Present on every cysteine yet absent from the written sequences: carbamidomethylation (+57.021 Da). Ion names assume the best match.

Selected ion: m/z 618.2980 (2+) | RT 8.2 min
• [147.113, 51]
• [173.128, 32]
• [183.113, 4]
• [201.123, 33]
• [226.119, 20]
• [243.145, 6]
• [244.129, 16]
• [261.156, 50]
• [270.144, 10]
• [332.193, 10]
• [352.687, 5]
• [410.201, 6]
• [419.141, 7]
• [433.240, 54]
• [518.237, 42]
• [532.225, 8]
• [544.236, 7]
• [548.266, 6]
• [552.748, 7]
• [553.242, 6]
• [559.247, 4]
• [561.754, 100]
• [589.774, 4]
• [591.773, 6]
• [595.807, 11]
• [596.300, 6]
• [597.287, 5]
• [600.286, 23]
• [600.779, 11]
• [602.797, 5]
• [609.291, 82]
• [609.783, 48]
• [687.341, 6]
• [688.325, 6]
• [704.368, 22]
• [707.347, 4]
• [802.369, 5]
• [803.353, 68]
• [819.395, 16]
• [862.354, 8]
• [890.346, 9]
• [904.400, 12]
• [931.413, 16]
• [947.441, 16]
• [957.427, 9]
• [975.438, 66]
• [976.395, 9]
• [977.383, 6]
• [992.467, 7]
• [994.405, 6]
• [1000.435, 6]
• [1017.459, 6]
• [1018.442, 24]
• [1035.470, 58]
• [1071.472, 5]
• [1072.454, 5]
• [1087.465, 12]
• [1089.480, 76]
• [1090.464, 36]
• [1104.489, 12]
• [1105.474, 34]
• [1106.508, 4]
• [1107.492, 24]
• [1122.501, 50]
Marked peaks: 147.11 is y1 +K | 261.16 is y2 +N | 332.19 is y3 +A | 433.24 is y4 +T | 548.27 is y5 +D | 704.37 is y6 +R | 352.69 is y6^2 | 819.40 is y7 +D | 410.20 is y7^2 | 1035.47 is y9 +SE | 518.24 is y9^2 | 1122.50 is y10 +S | 561.75 is y10^2 | 201.12 is b2 +IS | 532.23 is b5 +SED | 688.33 is b6 +R | 803.35 is b7 +D | 904.40 is b8 +T | 975.44 is b9 +A | 1089.48 is b10 +N | 243.15 is y2-H2O | 244.13 is y2-NH3 | 687.34 is y6-NH3 | 802.37 is y7-NH3 | 931.41 is y8-NH3 | 1017.46 is y9-H2O | 1018.44 is y9-NH3 | 1104.49 is y10-H2O | 1105.47 is y10-NH3 | 552.75 is y10-H2O^2 | 553.24 is y10-NH3^2 | 183.11 is b2-H2O | 270.14 is b3-H2O | 957.43 is b9-H2O | 1071.47 is b10-H2O | 1072.45 is b10-NH3 | 173.13 is a2 | 947.44 is a9 | 609.29 is prec-H2O^2 | 609.78 is prec-NH3^2 | 419.14 is int SSED
Candidate: ISSEDRDTANK
Estimated confidence: 0.99
PTMs: none
Calculated mass: 1234.5790 Da
Mass error: +2.0 ppm
Matched intensity: 82%
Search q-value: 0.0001

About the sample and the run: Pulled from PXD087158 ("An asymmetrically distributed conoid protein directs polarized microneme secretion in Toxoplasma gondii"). Material from Toxoplasma gondii ME49 was analysed. Sample conditions: extract: streptavidin enrichment of biotinylated proteins, in-gel tryptic digest. Cleavage enzyme: trypsin.